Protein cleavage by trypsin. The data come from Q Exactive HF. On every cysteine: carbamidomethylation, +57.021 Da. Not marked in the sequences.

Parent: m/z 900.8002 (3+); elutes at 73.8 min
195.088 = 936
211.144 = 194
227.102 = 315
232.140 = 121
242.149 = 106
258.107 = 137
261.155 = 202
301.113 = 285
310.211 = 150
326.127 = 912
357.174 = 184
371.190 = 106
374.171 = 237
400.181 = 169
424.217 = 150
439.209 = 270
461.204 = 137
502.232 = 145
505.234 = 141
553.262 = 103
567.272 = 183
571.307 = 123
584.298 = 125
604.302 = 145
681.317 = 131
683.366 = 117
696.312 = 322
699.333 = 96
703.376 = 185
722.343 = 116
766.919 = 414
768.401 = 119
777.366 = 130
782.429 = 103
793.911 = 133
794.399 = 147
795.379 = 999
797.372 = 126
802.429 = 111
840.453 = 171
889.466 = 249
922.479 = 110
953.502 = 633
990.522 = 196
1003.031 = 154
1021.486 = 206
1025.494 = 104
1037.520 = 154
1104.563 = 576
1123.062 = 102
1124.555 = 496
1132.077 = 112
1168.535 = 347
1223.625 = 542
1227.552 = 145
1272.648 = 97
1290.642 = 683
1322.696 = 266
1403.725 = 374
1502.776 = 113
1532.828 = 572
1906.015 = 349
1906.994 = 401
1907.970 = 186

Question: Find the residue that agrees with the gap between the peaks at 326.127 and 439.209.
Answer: The gap amounts to 113.082; the matching residue is leucine or isoleucine (L/I) at residue mass 113.084.

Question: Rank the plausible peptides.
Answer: GHMIQEVPEFPLVVSDKIQEYNK
Certainty: 0.90
Lower-ranked matches: nothing close

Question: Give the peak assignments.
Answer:
* 261.155 = y2
* 424.217 = y3
* 553.262 = y4
* 681.317 = y5
* 794.399 = y6
* 1037.520 = y8
* 1124.555 = y9
* 1223.625 = y10
* 1322.696 = y11
* 1532.828 = y13
* 766.919 = y13++
* 840.453 = y14++
* 1906.015 = y16
* 953.502 = y16++
* 1003.031 = y17++
* 195.088 = b2
* 326.127 = b3
* 439.209 = b4
* 567.272 = b5
* 696.312 = b6
* 795.379 = b7
* 1021.486 = b9
* 1168.535 = b10
* 1906.994 = b17
* 1123.062 = y19-NH3++
* 777.366 = b7-H2O
* 502.232 = b9-H2O++
* 211.144 = PL internal
* 227.102 = PE internal
* 242.149 = IQ internal
* 258.107 = QE internal
* 310.211 = PLV internal
* 357.174 = QEV internal
* 371.190 = IQE internal
* 374.171 = PEF internal

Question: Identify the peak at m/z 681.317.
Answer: The peak at m/z 681.317 is y5: the last 5 residues (QEYNK), charge 1+.